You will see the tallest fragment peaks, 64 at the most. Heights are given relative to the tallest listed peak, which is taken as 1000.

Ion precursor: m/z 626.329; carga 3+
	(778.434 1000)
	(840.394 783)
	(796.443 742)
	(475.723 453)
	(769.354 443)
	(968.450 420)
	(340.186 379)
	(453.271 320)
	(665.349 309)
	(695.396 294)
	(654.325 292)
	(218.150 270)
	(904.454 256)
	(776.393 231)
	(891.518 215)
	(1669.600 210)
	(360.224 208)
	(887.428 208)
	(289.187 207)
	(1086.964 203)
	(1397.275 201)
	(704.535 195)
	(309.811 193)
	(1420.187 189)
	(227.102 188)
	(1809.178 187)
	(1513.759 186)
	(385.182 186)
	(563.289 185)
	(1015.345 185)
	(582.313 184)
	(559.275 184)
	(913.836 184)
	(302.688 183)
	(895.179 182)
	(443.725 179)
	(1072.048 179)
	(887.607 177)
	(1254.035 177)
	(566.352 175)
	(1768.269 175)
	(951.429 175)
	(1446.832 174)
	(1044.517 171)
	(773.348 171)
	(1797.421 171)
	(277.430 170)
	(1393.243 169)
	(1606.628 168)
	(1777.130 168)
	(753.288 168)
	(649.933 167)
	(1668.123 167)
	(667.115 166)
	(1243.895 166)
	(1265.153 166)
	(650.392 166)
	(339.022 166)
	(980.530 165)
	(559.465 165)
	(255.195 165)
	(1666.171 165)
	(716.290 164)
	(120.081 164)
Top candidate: IPELLETIQADM[+15.9949]FAAAK (confidence 0.99)
PTMs: oxidation on M12
Formula: C84H137N19O27S
Matched intensity: 50%
Protein match: proline--tRNA ligase (CHLRE_10g429100v5, A0A2K3D9Q8)
Protein positions: 443-459
Species: Chlamydomonas reinhardtii
Peak assignments: y2 218.150, y3 289.187, y4 360.224, y6 654.325, y7 769.354, y7 2+ 385.182, y8 840.394, y9 968.450, b3 340.186, b4 453.271, b5 566.352, b6 695.396, b7 796.443, y8-CH4SO 776.393, y9-CH4SO 904.454, y9-NH3 951.429, y9-H2O 2+ 475.723, b7-H2O 778.434, b8-H2O 891.518, internal PE 227.102, internal PELLE 582.313, immonium F 120.081

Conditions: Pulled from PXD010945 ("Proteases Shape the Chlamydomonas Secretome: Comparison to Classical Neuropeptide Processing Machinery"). Species: Chlamydomonas reinhardtii. Sample conditions: material: soluble secretome of mating gametes; extract: SDS-PAGE gel slice, tryptic digest. The peptides result from digestion with trypsin. Recorded on Orbitrap Fusion.